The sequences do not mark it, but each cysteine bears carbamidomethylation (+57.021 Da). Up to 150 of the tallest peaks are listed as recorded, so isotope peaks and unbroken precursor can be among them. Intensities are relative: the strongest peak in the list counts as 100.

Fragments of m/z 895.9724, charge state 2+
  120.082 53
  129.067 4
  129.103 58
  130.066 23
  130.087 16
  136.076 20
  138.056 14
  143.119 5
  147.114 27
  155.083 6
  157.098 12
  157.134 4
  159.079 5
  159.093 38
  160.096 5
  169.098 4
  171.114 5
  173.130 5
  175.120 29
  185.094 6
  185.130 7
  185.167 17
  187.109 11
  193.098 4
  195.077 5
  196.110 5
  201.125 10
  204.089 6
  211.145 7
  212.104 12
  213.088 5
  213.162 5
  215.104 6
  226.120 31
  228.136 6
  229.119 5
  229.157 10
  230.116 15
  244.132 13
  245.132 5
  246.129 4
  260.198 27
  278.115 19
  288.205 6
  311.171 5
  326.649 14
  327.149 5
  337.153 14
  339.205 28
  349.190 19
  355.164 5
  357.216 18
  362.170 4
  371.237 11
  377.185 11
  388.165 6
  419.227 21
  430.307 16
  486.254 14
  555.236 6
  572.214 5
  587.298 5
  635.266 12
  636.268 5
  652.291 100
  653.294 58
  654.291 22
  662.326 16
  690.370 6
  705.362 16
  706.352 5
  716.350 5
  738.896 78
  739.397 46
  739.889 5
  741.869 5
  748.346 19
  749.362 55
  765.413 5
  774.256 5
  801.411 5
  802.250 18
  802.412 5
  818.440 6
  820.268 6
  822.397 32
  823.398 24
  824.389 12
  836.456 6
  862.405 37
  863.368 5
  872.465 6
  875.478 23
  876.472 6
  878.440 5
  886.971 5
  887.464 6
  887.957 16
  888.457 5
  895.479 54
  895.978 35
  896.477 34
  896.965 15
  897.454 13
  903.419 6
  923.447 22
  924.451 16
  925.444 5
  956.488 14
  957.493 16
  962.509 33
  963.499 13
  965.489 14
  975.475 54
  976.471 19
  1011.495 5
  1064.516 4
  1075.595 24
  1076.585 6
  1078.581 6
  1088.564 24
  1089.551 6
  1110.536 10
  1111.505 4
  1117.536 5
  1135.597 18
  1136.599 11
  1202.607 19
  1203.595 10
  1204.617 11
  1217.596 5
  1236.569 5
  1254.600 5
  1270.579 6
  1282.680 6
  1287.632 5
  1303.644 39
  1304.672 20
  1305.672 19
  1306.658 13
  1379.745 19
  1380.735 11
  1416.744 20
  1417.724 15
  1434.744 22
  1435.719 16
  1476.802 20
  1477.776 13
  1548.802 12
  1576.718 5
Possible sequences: {"(+27.99)-SKIETELSGICDGILK": "65%", "S(+27.99)KIETELSGICDGILK": "20%", "another sequence or form": "15%"}
Ions assigned under the best match: 129.103: y(1)-18 | 130.087: y(1)-17 | 147.114: y(1) | 226.120: b(2)-18 | 244.132: b(2) | 260.198: y(2) | 339.205: b(3)-18 | 357.216: b(3) | 430.307: y(4) | 486.254: b(4) | 587.298: b(5) | 705.362: y(6) | 716.350: b(6) | 765.413: y(14)-18(2+) | 801.411: y(7)-17 | 818.440: y(7) | 875.478: y(8) | 886.971: parent-18(2+) | 962.509: y(9) | 1075.595: y(10) | 1204.617: y(11) | 1417.724: y(13)-17 | 1434.744: y(13)

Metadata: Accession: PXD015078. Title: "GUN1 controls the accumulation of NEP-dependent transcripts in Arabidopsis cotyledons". The sample under study is from Arabidopsis thaliana. The sample: strain: Col-0; genotype: wild type; material: seedlings (cotyledons); treatment: lincomycin; time: 6 days after sowing; extract: soluble protein fraction. The peptides come from proteins digested with trypsin. Spectrometer: Q Exactive.